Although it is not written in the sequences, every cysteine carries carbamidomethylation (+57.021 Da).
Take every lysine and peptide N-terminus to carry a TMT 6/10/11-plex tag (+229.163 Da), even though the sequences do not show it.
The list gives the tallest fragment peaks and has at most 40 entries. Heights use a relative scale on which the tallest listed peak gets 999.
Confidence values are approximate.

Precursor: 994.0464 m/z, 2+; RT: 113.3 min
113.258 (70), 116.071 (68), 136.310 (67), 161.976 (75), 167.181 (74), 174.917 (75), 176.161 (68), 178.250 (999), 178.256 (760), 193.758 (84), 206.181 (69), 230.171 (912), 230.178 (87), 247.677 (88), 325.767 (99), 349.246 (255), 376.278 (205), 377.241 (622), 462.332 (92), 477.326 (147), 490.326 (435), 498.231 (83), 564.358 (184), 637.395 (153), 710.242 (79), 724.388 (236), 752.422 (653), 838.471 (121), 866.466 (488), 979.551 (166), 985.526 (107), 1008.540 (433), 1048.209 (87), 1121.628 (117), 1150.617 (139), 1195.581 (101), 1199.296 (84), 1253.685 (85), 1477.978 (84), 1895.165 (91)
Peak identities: 376.278 -> y1 +K, 477.326 -> y2 +T, 564.358 -> y3 +S, 724.388 -> y4 +C, 1008.540 -> y7 +GNL, 1121.628 -> y8 +I, 377.241 -> b1 +F, 490.326 -> b2 +L, 637.395 -> b3 +F, 752.422 -> b4 +D, 866.466 -> b5 +N, 979.551 -> b6 +I, 1150.617 -> b8 +GN, 349.246 -> a1, 462.332 -> a2, 838.471 -> a5, 985.526 -> precursor-NH3(2+), 230.171 -> intact tag
Top hit: FLFDNIGNLCSTK
Estimated probability: 99%
Elemental formula: C84[13C]8H145N19[15N]2O25S
Monoisotopic mass: 1986.0650 Da
Precursor error: +6.6 ppm
Share of listed intensity explained: 62%
Bond coverage: 11 of 12
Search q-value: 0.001
Protein: ATPase (Dhaf_4450, B8FVQ3)
Residues: 217-229
Precursor neutral mass: 1986.078 Da
Stretches of unproven order: G7-N8

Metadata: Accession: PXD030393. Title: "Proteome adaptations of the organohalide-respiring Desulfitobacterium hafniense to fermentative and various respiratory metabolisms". Taxon: Desulfitobacterium hafniense DCB-2. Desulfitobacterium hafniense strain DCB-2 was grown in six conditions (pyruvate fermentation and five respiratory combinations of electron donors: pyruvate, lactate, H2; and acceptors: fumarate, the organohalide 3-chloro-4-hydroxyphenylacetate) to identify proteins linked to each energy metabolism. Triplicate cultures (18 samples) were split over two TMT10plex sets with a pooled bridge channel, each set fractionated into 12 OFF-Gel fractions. The sample: strain: DCB-2; material: cells; extract: OFF-Gel peptide fraction; fraction: 06. The peptides result from digestion with trypsin. How were the spectra acquired? On Orbitrap Fusion Lumos, using HCD.